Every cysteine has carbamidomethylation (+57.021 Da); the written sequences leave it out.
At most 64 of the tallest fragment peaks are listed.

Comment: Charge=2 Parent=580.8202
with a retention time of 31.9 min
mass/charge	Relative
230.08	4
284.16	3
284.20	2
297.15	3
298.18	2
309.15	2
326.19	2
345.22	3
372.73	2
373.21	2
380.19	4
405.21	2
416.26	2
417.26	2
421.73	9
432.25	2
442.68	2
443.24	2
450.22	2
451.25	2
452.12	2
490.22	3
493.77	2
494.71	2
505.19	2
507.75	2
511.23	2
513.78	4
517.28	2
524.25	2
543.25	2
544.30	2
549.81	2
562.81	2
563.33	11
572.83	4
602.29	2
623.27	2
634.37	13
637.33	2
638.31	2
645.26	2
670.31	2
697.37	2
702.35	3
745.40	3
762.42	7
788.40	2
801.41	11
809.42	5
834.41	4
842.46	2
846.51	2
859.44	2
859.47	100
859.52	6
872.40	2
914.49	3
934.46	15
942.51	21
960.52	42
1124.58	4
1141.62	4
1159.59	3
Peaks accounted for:
345.22	y3
416.26	y4
563.33	y5
634.37	y6
762.42	y7
859.47	y8
960.52	y9
842.46	y8-NH3
421.73	y8-NH3^2
942.51	y9-H2O
284.16	b3-H2O
297.15	int(PQA)
Interpretation: VTTPQAFAGLR - very high, 99%
Elemental formula: C52H85N15O15
Calculated monoisotopic mass: 1159.6350 Da
Error: -7.8 ppm
Intensity explained: 59%
Backbone bonds with an ion: 7 of 10
From protein: 3-isopropylmalate dehydratase large subunit (leuC, B8GY66)
Taxon: Caulobacter vibrioides
Precursor neutral mass: 1159.626 Da
Termini: one end was not made by the enzyme
Order taken from the database: V1-T2, G9-R11

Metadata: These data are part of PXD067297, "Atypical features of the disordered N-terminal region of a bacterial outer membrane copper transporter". The sample material stems from Caulobacter vibrioides NA1000. Conditions of this sample: strain: NA1000; medium: PYE. The protein sample was treated with trypsin for digestion. Which instrument? timsTOF Pro.